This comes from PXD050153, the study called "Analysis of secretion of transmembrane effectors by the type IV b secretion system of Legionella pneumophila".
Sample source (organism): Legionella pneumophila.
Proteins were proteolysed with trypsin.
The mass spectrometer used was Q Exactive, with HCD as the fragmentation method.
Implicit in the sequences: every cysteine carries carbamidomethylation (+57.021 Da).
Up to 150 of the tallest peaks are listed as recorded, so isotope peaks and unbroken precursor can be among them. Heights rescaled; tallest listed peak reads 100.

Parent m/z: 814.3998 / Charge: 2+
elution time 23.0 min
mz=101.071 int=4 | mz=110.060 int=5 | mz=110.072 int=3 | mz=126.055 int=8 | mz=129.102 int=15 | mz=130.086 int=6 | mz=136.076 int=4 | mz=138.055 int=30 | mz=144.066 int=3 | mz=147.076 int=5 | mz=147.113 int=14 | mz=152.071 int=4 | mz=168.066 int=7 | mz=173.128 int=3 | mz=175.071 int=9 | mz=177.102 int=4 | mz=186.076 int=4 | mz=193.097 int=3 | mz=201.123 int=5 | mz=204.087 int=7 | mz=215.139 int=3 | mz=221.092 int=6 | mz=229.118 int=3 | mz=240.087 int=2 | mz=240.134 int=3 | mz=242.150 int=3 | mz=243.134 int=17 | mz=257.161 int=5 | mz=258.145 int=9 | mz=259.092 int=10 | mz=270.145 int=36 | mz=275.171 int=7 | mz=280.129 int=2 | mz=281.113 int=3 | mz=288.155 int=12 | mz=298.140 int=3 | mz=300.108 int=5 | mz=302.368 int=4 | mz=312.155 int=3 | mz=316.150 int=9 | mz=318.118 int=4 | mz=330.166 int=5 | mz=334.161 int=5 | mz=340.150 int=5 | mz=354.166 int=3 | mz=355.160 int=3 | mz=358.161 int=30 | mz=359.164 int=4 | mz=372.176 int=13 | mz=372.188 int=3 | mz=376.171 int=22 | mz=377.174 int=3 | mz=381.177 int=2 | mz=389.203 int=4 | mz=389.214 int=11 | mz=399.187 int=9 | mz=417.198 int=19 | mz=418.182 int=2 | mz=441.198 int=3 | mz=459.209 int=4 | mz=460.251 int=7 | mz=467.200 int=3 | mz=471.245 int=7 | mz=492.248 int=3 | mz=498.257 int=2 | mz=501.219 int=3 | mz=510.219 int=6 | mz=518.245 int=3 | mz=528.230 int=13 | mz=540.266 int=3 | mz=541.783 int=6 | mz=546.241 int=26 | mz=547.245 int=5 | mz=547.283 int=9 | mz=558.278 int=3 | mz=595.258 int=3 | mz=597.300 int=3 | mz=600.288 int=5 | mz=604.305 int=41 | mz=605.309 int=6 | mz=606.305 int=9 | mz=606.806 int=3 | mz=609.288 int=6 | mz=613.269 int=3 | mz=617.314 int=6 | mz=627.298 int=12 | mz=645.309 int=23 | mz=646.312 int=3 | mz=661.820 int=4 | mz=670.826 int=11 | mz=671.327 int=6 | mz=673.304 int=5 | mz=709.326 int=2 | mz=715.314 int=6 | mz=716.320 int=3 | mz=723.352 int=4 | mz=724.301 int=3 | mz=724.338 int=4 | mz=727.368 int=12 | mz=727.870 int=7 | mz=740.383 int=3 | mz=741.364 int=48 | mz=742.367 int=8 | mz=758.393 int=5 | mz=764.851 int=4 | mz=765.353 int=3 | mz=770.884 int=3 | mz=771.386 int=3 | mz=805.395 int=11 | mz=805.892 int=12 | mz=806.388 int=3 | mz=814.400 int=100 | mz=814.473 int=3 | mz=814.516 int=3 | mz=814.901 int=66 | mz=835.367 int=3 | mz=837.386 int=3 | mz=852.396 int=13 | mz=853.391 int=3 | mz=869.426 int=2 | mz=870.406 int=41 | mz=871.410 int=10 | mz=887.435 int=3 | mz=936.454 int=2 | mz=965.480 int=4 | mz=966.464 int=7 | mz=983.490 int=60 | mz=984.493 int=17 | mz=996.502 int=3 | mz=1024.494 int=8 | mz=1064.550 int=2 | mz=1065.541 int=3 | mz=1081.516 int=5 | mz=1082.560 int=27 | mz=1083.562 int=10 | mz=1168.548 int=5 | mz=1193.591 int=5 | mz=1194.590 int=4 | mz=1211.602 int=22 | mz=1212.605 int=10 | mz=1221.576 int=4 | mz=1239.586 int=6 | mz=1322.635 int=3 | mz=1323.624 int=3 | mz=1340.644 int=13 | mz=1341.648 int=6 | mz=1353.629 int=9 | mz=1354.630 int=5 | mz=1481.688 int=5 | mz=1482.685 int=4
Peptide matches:
#1 SSLEEVIEHGSANQK - 99%
Mods: none; Formula: C67H110N20O27; Mass error: +0.1 ppm; Intensity explained: 82%; Backbone bonds with an ion: 14 of 14; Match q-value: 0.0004; Stretches of unproven order: none
Labelled peaks: imm(Q) (101.071) | imm(H) (110.072) | y1-H2O (129.102) | y1-NH3 (130.086) | a2 (147.076) | y1 (147.113) | int(SL-CO) (173.128) | b2 (175.071) | int(SL) (201.123) | int(LE-CO) (215.139) | int(EV) (229.118) | int(LE) (243.134) | y2-H2O (257.161) | y2-NH3 (258.145) | int(EE) (259.092) | b3-H2O (270.145) | y2 (275.171) | b3 (288.155) | int(SLE-H2O) (312.155) | int(SLE) (330.166) | int(EEV-H2O) (340.150) | int(LEE-H2O) (354.166) | int(EEV) (358.161) | int(EEV) iso1 (359.164) | int(LEE) (372.176) | y3-NH3 (372.188) | a4 (389.203) | y3 (389.214) | b4-H2O (399.187) | b4 (417.198) | int(SLEE) (459.209) | y4 (460.251) | int(LEEV) (471.245) | y9(2+) (492.248) | a5 (518.245) | b5-H2O (528.230) | y10(2+) (541.783) | b5 (546.241) | b5 iso1 (547.245) | y5 (547.283) | y11-H2O(2+) (597.300) | y6 (604.305) | y6 iso1 (605.309) | y11(2+) (606.305) | y11(2+) iso1 (606.806) | a6 (617.314) | b6-H2O (627.298) | b6 (645.309) | b6 iso1 (646.312) | y12-H2O(2+) (661.820) | y12(2+) (670.826) | y12(2+) iso1 (671.327) | y7-H2O (723.352) | y7-NH3 (724.338) | y13(2+) (727.368) | y13(2+) iso1 (727.870) | b7-H2O (740.383) | y7 (741.364) | y7 iso1 (742.367) | b7 (758.393) | y14(2+) (770.884) | y14(2+) iso1 (771.386) | parent-H2O(2+) (805.395) | parent-NH3(2+) (805.892) | parent-NH3(2+) iso1 (806.388) | parent(2+) (814.400) | parent(2+) iso1 (814.901) | y8-H2O (852.396) | b8-H2O (869.426) | y8 (870.406) | y8 iso1 (871.410) | b8 (887.435) | y9-H2O (965.480) | y9-NH3 (966.464) | y9 (983.490) | y9 iso1 (984.493) | a9 (996.502) | b9 (1024.494) | y10-H2O (1064.550) | y10-NH3 (1065.541) | b10 (1081.516) | y10 (1082.560) | y10 iso1 (1083.562) | b11 (1168.548) | y11-H2O (1193.591) | y11-H2O iso1 (1194.590) | y11 (1211.602) | y11 iso1 (1212.605) | b12-H2O (1221.576) | b12 (1239.586) | y12-H2O (1322.635) | y12-NH3 (1323.624) | y12 (1340.644) | y12 iso1 (1341.648) | b13 (1353.629) | b13 iso1 (1354.630) | b14 (1481.688) | b14 iso1 (1482.685)